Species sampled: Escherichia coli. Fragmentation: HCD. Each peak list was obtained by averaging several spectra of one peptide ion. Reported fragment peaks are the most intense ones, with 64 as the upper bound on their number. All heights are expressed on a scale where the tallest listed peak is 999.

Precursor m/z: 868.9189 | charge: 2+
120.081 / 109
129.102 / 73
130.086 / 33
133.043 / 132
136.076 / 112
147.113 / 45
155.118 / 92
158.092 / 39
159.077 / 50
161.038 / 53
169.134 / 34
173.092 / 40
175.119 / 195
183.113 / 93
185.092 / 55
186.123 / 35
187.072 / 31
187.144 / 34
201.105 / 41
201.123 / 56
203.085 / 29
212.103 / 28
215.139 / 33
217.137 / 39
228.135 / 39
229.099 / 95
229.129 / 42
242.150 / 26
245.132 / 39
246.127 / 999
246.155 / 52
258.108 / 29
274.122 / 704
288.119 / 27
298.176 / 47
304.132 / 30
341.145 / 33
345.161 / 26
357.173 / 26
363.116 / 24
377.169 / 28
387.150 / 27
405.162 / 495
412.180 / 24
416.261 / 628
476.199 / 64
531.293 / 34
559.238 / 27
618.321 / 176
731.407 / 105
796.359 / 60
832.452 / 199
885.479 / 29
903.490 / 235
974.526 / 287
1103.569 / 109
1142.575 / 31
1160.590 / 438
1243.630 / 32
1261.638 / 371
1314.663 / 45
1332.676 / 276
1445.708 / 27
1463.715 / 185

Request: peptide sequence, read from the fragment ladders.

The precursor, m/z 868.9189 with charge state 2+, has neutral mass 1735.823 Da.

y-ion series, C-terminus onward, starting at 19.018 (water plus a proton):
y1 175.119: +156.101 = R
y2 246.155: +71.036 = A
y4 416.261: +170.106 = a mass that would fit A + V, or G + L/I
y5 531.293: +115.032 = D
y6 618.321: +87.028 = S
y7 731.407: +113.086 = L/I
y8 832.452: +101.045 = T
y9 903.490: +71.038 = A
y10 974.526: +71.036 = A
y11 1103.569: +129.043 = E
y12 1160.590: +57.021 = G
y13 1261.638: +101.048 = T
y14 1332.676: +71.038 = A
y15 1463.715: +131.039 = M
What is left from the last y ion to MH+: 273.12 = a mass that would fit S + W

b series, read from the N-terminus, beginning at a proton (1.007):
b2 274.122: +273.115 = a mass that would fit S + W
b3 405.162: +131.040 = M
b4 476.199: +71.037 = A

Result: {273.115}MATGEAATLSD{170.106}AR, incomplete where a mass is shown. Any L could be I.

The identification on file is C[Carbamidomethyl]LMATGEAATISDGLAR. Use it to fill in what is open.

- C[Carbamidomethyl]L: calculated 273.115, observed 273.115
- GL: calculated 170.106, observed 170.106
The peptide's calculated mass is 1735.823 Da.

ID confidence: 99%
Matched peaks:
- a_2, 246.13
- b_2, 274.12
- y_4, 416.26
- b_3, 405.16
- y_12, 1160.59
- y_13, 1261.64
- y_10, 974.53
- y_14, 1332.68
- y_9, 903.49
- y_8, 832.45
- y_1, 175.12
- y_15, 1463.72
- y_6, 618.32
- a_1, 133.04
- y_11, 1103.57
- y_7, 731.41
- internal-IS-H2O, 183.11
- b_4, 476.20
- internal-IS, 201.12
- y_2, 246.16
- internal-TG, 159.08
- y_14-H2O, 1314.66
- y_2-NH3, 229.13
- internal-AT, 173.09
- internal-LM-CO, 217.14
- y_1-NH3, 158.09
- internal-LM, 245.13
- y_5, 531.29
- internal-TI-CO, 187.14
- internal-TI, 215.14
- y_13-H2O, 1243.63
- y_12-H2O, 1142.58
- internal-GE, 187.07
- internal-MAT, 304.13
- internal-MA, 203.09
- internal-GEA, 258.11
- y_9-H2O, 885.48
- a_3, 377.17
- y_15-H2O, 1445.71
- b_3-H2O, 387.15
- internal-TGE, 288.12
- b_5-H2O, 559.24
- internal-GLA, 242.15
- internal-DGLA, 357.17